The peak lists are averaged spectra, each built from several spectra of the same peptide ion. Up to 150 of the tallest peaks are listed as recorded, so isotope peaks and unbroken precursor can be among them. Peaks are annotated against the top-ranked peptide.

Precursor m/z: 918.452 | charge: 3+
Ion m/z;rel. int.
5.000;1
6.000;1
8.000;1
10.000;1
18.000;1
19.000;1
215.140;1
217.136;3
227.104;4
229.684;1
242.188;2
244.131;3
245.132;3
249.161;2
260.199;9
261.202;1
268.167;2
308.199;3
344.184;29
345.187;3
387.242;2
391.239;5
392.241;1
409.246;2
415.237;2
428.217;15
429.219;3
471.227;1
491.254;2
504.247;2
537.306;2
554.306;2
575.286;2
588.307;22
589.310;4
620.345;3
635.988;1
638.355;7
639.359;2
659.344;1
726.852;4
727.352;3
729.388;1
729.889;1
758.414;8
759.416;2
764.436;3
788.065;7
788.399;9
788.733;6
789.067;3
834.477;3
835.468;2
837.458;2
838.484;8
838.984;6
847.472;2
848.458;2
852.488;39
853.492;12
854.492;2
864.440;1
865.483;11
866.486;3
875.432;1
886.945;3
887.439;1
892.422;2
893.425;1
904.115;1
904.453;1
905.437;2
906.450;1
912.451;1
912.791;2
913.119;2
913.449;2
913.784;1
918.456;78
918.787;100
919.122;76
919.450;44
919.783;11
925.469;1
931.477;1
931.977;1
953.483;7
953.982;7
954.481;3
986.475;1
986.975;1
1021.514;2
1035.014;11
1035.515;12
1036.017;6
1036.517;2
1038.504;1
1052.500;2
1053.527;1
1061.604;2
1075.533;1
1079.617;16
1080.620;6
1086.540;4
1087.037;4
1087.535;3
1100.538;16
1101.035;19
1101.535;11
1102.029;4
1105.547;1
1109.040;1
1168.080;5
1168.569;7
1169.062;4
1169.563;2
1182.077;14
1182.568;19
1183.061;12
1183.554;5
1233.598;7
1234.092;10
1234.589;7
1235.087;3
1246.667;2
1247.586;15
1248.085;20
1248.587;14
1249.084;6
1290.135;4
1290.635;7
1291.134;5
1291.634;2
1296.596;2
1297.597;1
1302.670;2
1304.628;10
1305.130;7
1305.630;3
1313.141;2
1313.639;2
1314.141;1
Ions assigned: 260.199 = y2 +LK, 391.239 = y3 +M, 554.306 = y4 +Y, 905.437 = y7 +GYM, 1105.547 = y9 +TV, 729.388 = y12²⁺ +RPV, 931.477 = y15²⁺ +QFE, 788.065 = y20³⁺, 892.422 = b8, 1296.596 = b11 +QFE, 726.852 = b12²⁺ +R, 875.432 = b15²⁺ +PVT, 953.483 = b17²⁺ +VG, 1035.014 = b18²⁺ +Y, 1100.538 = b19²⁺ +M, 1182.077 = b20²⁺ +Y, 1247.586 = b21²⁺ +M, 242.188 = y2-H2O, 249.161 = a2, 912.451 = precursor-H2O³⁺, 918.456 = precursor³⁺, 261.202 = y2 13C, 392.241 = y3 13C, 727.352 = b12²⁺ 13C, 729.889 = y12²⁺ 13C, 788.399 = y20³⁺ 13C, 788.733 = y20³⁺ 13C2, 789.067 = y20³⁺ 13C3, 893.425 = b8 13C, 906.450 = y7 13C, 912.791 = precursor-H2O³⁺ 13C, 913.119 = precursor-H2O³⁺ 13C2, 913.449 = precursor-H2O³⁺ 13C3, 918.787 = precursor³⁺ 13C, 919.122 = precursor³⁺ 13C2, 919.450 = precursor³⁺ 13C3, 931.977 = y15²⁺ 13C, 953.982 = b17²⁺ 13C, 954.481 = b17²⁺ 13C2, 1035.515 = b18²⁺ 13C, 1036.017 = b18²⁺ 13C2, 1036.517 = b18²⁺ 13C3, 1101.035 = b19²⁺ 13C, 1101.535 = b19²⁺ 13C2, 1102.029 = b19²⁺ 13C3, 1182.568 = b20²⁺ 13C, 1183.061 = b20²⁺ 13C2, 1183.554 = b20²⁺ 13C3, 1248.085 = b21²⁺ 13C, 1248.587 = b21²⁺ 13C2, 1249.084 = b21²⁺ 13C3, 1297.597 = b11 13C
Sequence: LYDGRTGEQFERPVTVGYMYMLK
Chance of being right: 0.99
Mods: none; Elemental formula: C124H189N31O36S2; Calculated mass: 2752.3353 Da; Explained intensity: 60%; Protein match: DNA-directed RNA polymerase subunit beta (rpoB, P0A8V2); Location: 1212-1234; Species: Escherichia coli

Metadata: Origin (species): Escherichia coli. MS2 fragmentation method: HCD.